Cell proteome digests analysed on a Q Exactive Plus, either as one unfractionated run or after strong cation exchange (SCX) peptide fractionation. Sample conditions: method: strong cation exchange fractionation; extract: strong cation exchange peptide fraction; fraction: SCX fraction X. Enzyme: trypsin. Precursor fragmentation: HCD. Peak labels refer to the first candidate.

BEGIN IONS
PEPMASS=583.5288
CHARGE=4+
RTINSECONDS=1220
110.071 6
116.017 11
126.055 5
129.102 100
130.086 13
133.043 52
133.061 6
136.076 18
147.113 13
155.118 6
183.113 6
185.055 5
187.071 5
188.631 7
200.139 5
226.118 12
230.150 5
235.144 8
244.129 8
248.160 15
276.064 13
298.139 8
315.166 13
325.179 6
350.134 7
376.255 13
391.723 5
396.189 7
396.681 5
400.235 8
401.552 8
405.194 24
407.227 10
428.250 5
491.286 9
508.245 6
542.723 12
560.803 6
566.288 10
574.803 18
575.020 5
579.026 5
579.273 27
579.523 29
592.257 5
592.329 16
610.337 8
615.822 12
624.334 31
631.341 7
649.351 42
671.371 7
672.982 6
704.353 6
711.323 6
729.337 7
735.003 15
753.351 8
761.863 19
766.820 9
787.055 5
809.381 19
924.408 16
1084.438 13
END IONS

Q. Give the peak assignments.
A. y1 +K at 147.113, y2 +T at 248.160, y3 +K at 376.255, y3++ at 188.631, y4 +D at 491.286, y5 +T at 592.329, y6 +G at 649.351, y6++ at 325.179, y7 +C(+57.02) at 809.381, y7++ at 405.194, y8 +D at 924.408, y9 +C(+57.02) at 1084.438, y9++ at 542.723, y10++ +V at 592.257, y13++ +GEY at 766.820, y17+++ at 672.982, y18+++ +D at 711.323, y19+++ +A at 735.003, b2 +KA at 200.139, b3 +D at 315.166, b4 +L at 428.250, b6 +KD at 671.371, b7++ +K at 400.235, b10++ +GEY at 574.803, b11++ +V at 624.334, b12++ +C(+57.02) at 704.353, b13++ +D at 761.863, b13+++ at 508.245, y1-H2O at 129.102, y1-NH3 at 130.086, y2-H2O at 230.150, y6-H2O at 631.341, y7-H2O++ at 396.189, y7-NH3++ at 396.681, b2-NH3 at 183.113, b3-NH3 at 298.139, b7-NH3++ at 391.723, b10-NH3++ at 566.288, b11-NH3++ at 615.822, b13-NH3++ at 753.351, precursor-H2O++++ at 579.026, precursor-NH3++++ at 579.273, int. AD at 187.071, int. KD at 244.129, int. C(+57.02)D at 276.064, int. GEY at 350.134, immonium C(cam) at 133.043, immonium Y at 136.076, precursor-NH3++++ 13C at 579.523

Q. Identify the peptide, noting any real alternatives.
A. KADLKDKGEYVC(+57.02)DC(+57.02)GTDKTK
Confidence in the match: 0.99
Alternative assignments: none

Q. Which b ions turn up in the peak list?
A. b2, b3, b4, b6, b7, b10, b11, b12 and b13.

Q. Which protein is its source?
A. Titin (TTN, Q8WZ42), residues 12649 to 12668.

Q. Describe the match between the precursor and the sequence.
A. Error in ppm: -0.9 (calculated m/z 583.5293).

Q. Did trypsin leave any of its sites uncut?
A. It contains 4, located after K1, K5, K7 and K18.